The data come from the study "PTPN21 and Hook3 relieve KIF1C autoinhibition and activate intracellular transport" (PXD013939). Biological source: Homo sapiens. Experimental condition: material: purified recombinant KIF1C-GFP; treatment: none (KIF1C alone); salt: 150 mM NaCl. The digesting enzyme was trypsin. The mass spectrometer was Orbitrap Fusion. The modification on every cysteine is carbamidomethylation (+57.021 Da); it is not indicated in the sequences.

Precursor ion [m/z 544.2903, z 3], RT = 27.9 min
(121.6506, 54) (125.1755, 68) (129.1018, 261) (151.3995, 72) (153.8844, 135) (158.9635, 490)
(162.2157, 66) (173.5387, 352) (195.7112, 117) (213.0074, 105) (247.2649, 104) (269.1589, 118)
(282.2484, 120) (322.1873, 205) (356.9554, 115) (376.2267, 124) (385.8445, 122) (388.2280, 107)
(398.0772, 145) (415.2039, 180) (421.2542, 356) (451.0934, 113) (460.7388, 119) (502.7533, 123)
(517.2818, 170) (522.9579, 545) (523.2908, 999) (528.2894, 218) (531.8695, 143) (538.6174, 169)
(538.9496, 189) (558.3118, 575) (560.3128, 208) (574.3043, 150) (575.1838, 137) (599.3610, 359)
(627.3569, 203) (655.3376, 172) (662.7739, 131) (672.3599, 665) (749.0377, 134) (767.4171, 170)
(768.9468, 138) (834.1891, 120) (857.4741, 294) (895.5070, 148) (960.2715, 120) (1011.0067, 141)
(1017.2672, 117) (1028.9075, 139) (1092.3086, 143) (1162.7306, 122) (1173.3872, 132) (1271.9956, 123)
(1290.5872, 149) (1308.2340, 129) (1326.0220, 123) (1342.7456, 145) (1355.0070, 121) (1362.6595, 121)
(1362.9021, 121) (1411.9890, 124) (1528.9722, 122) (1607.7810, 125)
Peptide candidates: {"SGNRIVM(ox)GKNHVFR": 0.99}
Monoisotopic mass: 1629.8522 Da; Matched intensity: 46%; Organism: Homo sapiens; Measured neutral mass: 1629.849 Da; Order not fixed by the main ion series: S1-R4, G8-K9, F13-R14
What each peak is: y2 322.1873 | b4 415.2039 | y3 421.2542 | y8(2+) 502.7533 | precursor-CH4SO(3+) 522.9579 | precursor-CH4SO(3+)+i 523.2908 | b5 528.2894 | precursor-NH3(3+) 538.6174 | precursor-NH3(3+)+i 538.9496 | y4 558.3118 | a6 599.3610 | b6 627.3569 | b12(2+) 655.3376 | y5 672.3599 | b8-CH4SO 767.4171 | y7 857.4741 | b9-CH4SO 895.5070